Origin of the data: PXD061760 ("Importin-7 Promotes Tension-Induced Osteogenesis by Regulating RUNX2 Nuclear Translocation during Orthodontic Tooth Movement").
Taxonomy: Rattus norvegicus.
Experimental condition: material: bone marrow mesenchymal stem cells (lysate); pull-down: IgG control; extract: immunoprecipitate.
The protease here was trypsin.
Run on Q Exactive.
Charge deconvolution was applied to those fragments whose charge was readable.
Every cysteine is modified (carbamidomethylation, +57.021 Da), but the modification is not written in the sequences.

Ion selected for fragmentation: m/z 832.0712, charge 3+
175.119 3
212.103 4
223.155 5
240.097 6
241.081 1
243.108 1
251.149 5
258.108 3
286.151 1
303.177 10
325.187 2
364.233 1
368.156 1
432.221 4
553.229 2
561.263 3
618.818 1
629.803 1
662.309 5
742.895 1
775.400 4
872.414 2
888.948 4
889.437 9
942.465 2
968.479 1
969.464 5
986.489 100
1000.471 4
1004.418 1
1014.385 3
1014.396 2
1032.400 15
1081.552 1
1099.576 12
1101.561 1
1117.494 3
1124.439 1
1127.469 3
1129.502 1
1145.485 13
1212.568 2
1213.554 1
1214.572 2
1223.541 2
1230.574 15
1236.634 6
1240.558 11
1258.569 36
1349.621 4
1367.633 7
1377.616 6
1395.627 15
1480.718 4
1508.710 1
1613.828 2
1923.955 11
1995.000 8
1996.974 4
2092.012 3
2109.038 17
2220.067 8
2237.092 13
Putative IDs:
1. EQQNAFYEILHLPNLTEEQR + a sodium ion in place of a proton (+21.982 Da) (site open), probability 90%
Peak identities:
175.119 3 y1
212.103 4 int(PN)
223.155 5 int(LH-CO)
240.097 6 b2-H2O
241.081 1 b2-NH3
243.108 1 int(QN)
251.149 5 int(LH)
258.108 3 b2
286.151 1 y2-NH3
303.177 10 y2
325.187 2 int(LPN)
364.233 1 int(ILH)
368.156 1 b3-H2O
432.221 4 y3
553.229 2 unknown
561.263 3 y4
618.818 1 y10²⁺
629.803 1 unknown
662.309 5 y5
742.895 1 unknown
775.400 4 y6
872.414 2 y7-NH3
888.948 4 y14²⁺
889.437 9 y7
942.465 2 unknown
968.479 1 y8-H2O
969.464 5 y8-NH3
986.489 100 y8
1000.471 4 unknown
1004.418 1 unknown
1014.385 3 unknown
1014.396 2 b8-H2O
1032.400 15 b8
1081.552 1 unknown
1099.576 12 y9
1101.561 1 unknown
1117.494 3 a9
1124.439 1 unknown
1127.469 3 b9-H2O
1129.502 1 unknown
1145.485 13 b9
1212.568 2 unknown
1213.554 1 unknown
1214.572 2 unknown
1223.541 2 unknown
1230.574 15 a10
1236.634 6 y10
1240.558 11 b10-H2O
1258.569 36 b10
1349.621 4 unknown
1367.633 7 a11
1377.616 6 b11-H2O
1395.627 15 b11
1480.718 4 a12
1508.710 1 b12
1613.828 2 y13
1923.955 11 y15
1995.000 8 y16
1996.974 4 unknown
2092.012 3 y17-NH3
2109.038 17 y17
2220.067 8 y18-NH3
2237.092 13 y18